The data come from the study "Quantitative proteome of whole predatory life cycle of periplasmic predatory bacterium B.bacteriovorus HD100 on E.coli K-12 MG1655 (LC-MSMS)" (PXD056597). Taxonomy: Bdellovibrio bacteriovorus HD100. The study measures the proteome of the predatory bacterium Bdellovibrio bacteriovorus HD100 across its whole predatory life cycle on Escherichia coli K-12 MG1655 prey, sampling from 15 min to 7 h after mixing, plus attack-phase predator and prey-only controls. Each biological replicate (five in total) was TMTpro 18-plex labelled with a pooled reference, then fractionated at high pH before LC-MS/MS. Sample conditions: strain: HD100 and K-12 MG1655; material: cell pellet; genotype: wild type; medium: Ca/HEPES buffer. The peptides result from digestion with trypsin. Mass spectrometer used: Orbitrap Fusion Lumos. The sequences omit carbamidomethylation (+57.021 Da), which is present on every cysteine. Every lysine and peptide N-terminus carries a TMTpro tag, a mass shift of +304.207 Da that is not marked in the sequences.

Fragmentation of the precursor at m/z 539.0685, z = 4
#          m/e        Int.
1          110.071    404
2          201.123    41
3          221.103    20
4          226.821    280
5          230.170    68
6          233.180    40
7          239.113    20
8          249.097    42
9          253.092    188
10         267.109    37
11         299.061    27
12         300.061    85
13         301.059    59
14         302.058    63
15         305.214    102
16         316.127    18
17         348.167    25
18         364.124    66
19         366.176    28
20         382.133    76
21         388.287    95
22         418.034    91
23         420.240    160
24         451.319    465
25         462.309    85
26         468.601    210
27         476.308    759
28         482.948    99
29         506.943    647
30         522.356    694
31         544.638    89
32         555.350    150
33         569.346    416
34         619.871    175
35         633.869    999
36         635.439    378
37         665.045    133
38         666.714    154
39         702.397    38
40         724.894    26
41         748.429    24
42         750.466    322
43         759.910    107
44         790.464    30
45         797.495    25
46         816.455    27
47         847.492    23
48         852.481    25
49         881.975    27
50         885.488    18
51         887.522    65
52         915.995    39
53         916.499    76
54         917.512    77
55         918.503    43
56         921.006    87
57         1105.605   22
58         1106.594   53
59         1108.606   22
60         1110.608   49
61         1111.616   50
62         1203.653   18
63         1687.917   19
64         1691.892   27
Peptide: DVKWEHDLAK, probability 99%
Formula: C80[13C]21H160N18[15N]6O26
Monoisotopic mass: 2152.2462 Da
Error: -0.6 ppm
Bond coverage: 8 of 9
Protein match: Uncharacterized protein (Bd1240, Q6MNK8)
Position in protein: 75-84
Precursor neutral mass: 2152.245 Da
Peak labels: {"y1": 451.32, "y2": 522.36, "y3": 635.44, "y4": 750.47, "y5": 887.52, "b1": 420.24, "b3²⁺": 476.31, "b4²⁺": 569.35, "b5²⁺": 633.87, "b6²⁺": 702.40, "b6³⁺": 468.60, "b7²⁺": 759.91, "b7³⁺": 506.94, "b8²⁺": 816.46, "b8³⁺": 544.64, "internal EH-CO": 239.11, "internal EH-H2O": 249.10, "internal HD": 253.09, "internal EH": 267.11, "internal WE": 316.13, "internal EHD-H2O": 364.12, "internal HDL": 366.18, "internal EHD": 382.13, "internal KWE": 748.43, "internal VKWE": 847.49, "internal KWEH": 885.49, "immonium H": 110.07, "tag ion": 305.21}